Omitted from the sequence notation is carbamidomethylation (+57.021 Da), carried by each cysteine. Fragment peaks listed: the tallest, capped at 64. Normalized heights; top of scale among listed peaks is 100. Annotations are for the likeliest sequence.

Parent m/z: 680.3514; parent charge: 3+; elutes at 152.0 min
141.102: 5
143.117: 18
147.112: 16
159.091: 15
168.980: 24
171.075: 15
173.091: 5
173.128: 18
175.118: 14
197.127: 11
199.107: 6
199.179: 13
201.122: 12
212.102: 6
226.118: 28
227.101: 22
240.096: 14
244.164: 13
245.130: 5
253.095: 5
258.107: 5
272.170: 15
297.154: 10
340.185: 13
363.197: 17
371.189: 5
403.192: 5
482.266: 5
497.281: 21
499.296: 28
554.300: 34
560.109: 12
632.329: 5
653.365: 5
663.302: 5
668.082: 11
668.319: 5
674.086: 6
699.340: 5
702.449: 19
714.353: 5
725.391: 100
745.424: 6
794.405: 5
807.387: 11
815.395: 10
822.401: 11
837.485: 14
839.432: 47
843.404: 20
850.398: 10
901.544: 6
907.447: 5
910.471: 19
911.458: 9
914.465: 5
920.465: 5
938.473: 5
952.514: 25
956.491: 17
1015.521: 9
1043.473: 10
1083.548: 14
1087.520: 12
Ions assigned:
175.118	y1 +R
272.170	y2 +P
499.296	y4 +NL
725.391	y6 +PE
363.197	y6^2+
839.432	y7 +N
952.514	y8 +L
1083.548	y9 +M
201.122	b2 +LS
714.353	b7
843.404	b8 +E
956.491	b9 +L
1087.520	b10 +M
482.266	y4-17
822.401	y7-17
911.458	y16-17^2+
371.189	b4-18
938.473	b9-18
173.128	a2
199.107	int PE-28
212.102	int NP
227.101	int PE
245.130	int LM
340.185	int PEL
Sequence: LSSTLDPELMLNPENLPR
Reliability: 99%
Alternative assignments: none found
Mods: none
Molecular formula: C88H147N23O30S
Share of listed intensity explained: 49%
Backbone bonds with an ion: 10 of 17
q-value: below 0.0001
Precursor neutral mass: 2038.032 Da

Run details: The study covers Macaca mulatta and Rattus norvegicus. Sample details: material: dorsolateral prefrontal cortex; time: 25.3 years of age; age group: aged; extract: heat-stable fraction, total lysate (unenriched). Digestion was done with trypsin. Tandem mass spectra were obtained on Q Exactive.